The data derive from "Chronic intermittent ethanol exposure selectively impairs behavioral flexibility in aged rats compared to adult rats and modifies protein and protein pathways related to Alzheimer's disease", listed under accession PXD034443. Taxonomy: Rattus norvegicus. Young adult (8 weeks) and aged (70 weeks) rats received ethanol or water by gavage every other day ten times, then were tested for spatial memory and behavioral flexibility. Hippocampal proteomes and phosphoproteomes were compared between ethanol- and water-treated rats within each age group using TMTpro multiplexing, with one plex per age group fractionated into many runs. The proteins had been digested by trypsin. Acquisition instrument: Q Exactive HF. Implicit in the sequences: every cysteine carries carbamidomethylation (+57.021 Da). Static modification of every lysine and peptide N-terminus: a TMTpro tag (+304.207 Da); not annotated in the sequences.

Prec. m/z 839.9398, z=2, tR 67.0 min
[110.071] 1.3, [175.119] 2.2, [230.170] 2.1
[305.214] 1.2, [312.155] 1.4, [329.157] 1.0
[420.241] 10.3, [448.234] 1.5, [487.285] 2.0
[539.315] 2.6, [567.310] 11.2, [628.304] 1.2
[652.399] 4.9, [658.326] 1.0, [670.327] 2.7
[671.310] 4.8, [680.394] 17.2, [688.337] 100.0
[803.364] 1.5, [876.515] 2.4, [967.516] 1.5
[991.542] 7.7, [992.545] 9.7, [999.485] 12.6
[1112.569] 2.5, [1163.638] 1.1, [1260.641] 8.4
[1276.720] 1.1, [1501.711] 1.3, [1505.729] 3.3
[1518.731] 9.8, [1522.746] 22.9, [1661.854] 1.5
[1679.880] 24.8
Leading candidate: DFLPVDPSASNGR - 0.70; DFLPVDPASSNGR - 0.30
Different peptides fit this precursor.
Marked peaks under the best match: 175.12 y1; 305.21 intact tag; 312.16 internal PVD; 329.16 y3-NH3; 420.24 b1; 539.32 a2; 567.31 b2; 652.40 a3; 670.33 y7-H2O; 671.31 y7-NH3; 680.39 b3; 688.34 y7; 803.36 y8; 876.52 b5; 991.54 b6; 999.49 y10; 1112.57 y11